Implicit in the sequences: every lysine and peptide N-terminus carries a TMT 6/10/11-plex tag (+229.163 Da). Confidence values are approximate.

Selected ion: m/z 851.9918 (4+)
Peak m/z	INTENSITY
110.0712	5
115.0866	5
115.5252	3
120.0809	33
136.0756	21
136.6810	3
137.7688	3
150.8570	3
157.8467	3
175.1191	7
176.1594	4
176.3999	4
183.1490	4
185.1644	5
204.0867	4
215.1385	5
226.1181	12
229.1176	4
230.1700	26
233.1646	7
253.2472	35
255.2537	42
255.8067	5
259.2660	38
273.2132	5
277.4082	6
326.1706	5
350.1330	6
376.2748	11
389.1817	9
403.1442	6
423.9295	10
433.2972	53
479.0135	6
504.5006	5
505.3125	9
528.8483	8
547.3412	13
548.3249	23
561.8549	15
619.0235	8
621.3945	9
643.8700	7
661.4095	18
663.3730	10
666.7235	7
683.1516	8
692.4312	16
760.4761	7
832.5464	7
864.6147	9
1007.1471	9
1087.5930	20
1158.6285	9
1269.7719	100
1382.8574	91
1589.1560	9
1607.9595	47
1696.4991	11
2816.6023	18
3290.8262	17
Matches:
#1 SKPHTLFLPQYTDADFILVVLS[Formyl]GK	20%
#2 SKPHTIFLPQYTDADFILVVLS[Formyl]GK	20%
Mass alone cannot separate the I and L versions.
Observed mass: 3403.938 Da
Peaks accounted for for the first candidate: 110.0712 is imm(H); 120.0809 is imm(F); 136.0756 is imm(Y); 215.1385 is internal TL; 226.1181 is internal PQ; 229.1176 is internal LS[Formyl]; 230.1700 is tag ion; 376.2748 is y1; 389.1817 is internal PQY; 403.1442 is internal TDAD; 423.9295 is b7 3+; 433.2972 is y2; 505.3125 is b5 2+; 548.3249 is y3; 561.8549 is b6 2+; 661.4095 is y4; 760.4761 is y5; 1269.7719 is b7; 1382.8574 is b8; 1607.9595 is b10

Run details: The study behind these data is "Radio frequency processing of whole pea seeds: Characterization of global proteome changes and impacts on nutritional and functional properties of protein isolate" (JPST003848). The sample comes from Lathyrus oleraceus subsp. oleraceus. Sample details: material: seed protein isolate. Proteolytic enzyme: trypsin. Measured on Q Exactive.